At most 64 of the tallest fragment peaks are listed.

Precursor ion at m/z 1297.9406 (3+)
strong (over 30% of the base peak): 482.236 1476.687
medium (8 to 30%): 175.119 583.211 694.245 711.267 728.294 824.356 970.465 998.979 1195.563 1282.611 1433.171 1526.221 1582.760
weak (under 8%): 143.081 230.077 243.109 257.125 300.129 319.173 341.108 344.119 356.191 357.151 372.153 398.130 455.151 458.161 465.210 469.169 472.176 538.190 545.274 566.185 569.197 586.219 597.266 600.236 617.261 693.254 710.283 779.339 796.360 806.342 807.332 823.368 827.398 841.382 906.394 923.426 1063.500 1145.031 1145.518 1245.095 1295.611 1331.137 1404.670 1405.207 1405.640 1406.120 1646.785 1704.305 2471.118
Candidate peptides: {"AANDGGNQIVSGFATVTYEGGQTSQRPSQPYIDYGSR": "confident"}
Calculated monoisotopic mass: 3890.8096 Da | Precursor error: -2.5 ppm | Matched intensity: 80% | Bonds covered: 23 of 36 | Precursor neutral mass: 3890.800 Da | Order not fixed by the main ion series: G5-N7, G20-T23, S24-R26, P27-Q29, P30-I32, G35-S36
Fragment annotation:
175.119,y1
319.173,y3
482.236,y4
597.266,y5
970.465,y8
1282.611,y11
827.398,y14^2+
998.979,y18^2+
1063.500,y19^2+
1145.031,y20^2+
1195.563,y21^2+
1245.095,y22^2+
1295.611,y23^2+
1331.137,y24^2+
1404.670,y25^2+
1433.171,y26^2+
1476.687,y27^2+
1526.221,y28^2+
1582.760,y29^2+
1646.785,y30^2+
143.081,b2
257.125,b3
372.153,b4
600.236,b7
728.294,b8
841.382,b9
465.210,y4-NH3
469.169,b6-NH3
583.211,b7-NH3
710.283,b8-H2O
711.267,b8-NH3
823.368,b9-H2O
824.356,b9-NH3
923.426,b10-NH3
230.077,int ND
243.109,int NQ
300.129,int GNQ
344.119,int NDGG
356.191,int NQI
357.151,int GGNQ

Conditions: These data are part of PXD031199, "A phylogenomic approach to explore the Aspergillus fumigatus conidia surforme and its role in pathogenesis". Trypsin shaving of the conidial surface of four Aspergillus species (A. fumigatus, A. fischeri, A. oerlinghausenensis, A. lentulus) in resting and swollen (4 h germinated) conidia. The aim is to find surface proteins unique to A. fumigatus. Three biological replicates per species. Sample details: material: conidial surface peptides (trypsin shaving); medium: potato dextrose agar. The protein sample was treated with trypsin for digestion. Recorded on Q Exactive HF.